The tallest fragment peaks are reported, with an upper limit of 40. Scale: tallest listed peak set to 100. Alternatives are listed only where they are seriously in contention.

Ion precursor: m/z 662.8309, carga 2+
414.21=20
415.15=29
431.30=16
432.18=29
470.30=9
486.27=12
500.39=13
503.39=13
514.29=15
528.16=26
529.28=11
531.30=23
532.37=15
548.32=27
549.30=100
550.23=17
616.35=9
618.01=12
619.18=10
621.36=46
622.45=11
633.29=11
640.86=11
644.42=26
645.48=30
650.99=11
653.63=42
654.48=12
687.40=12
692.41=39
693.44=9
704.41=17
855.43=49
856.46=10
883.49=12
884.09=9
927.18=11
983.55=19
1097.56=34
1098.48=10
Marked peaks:
y5: 621.36
y6: 692.41
y7: 855.43
y8: 983.55
y9: 1097.56
y9(2+): 549.30
b4: 470.30
b5: 633.29
b6: 704.41
b5-NH3: 616.35
b6-NH3: 687.40
p-H2O(2+): 653.63
y5 M+1: 622.45
y6 M+1: 693.44
y7 M+1: 856.46
y9 M+1: 1098.48
Top hit: NLNQYAPDYVK
Probability correct: 0.99
Alternative assignments: none
Elemental formula: C60H89N15O19; Monoisotopic mass: 1323.6459 Da; Error: +1.0 ppm; Cleavages seen: 5 of 10; Observed mass: 1323.647 Da

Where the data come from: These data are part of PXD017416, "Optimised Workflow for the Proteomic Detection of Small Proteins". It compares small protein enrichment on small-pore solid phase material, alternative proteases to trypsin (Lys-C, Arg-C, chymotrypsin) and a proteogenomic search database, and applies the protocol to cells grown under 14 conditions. Recorded for this sample: organism: Bacillus subtilis; strain: 168 trp+; material: cells; extract: Arg-C digest; method: LTQ Orbitrap Elite, CID. Peptides were generated by digestion with trypsin. Precursors were fragmented using CID. Fragment tolerance: 0.5 m/z.